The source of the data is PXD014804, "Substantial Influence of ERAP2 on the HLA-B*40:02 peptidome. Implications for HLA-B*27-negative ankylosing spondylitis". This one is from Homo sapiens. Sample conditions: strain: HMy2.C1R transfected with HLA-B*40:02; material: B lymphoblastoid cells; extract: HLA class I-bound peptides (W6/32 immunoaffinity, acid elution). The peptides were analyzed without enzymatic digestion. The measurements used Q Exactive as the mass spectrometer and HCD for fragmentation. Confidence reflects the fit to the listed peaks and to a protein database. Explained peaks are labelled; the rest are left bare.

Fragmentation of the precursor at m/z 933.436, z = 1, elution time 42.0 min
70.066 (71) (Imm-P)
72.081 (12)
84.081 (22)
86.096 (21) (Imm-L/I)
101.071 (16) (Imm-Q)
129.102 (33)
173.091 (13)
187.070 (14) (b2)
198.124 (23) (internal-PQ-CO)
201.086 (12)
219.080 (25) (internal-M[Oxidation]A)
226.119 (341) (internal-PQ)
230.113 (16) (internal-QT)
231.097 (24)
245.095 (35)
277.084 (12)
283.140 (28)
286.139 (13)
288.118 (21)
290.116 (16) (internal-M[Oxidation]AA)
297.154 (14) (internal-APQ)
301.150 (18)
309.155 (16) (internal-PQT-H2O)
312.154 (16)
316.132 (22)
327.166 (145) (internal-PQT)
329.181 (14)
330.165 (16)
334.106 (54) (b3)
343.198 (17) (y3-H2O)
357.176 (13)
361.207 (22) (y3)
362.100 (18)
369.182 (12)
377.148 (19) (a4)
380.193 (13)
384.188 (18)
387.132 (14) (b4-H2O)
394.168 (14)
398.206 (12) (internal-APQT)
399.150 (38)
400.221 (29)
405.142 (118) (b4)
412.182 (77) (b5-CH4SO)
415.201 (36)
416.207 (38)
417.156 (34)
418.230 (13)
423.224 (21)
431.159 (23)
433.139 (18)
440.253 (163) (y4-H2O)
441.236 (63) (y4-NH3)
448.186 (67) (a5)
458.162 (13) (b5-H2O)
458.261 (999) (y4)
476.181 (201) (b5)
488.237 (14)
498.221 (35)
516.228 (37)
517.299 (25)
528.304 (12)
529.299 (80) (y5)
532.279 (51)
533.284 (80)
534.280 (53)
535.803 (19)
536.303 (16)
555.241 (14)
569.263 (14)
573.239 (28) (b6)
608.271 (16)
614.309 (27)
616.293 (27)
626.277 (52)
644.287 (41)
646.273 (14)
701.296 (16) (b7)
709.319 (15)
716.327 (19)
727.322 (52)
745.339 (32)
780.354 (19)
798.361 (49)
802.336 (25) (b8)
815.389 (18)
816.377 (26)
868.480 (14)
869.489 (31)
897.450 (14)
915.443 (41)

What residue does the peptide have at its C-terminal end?
L/I = leucine or isoleucine.

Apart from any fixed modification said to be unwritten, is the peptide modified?
Yes, namely oxidation on M3.

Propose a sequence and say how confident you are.
ADM[Oxidation]AAPQTL
Assignment confidence: 0.99
Another precursor seems to contribute: GETEVGATAV, charge 1, m/z 933.46; its peaks: b3 288.12, y5 418.23, b5 516.23, y6 517.30, b7 644.29, b8 745.34, b9 816.38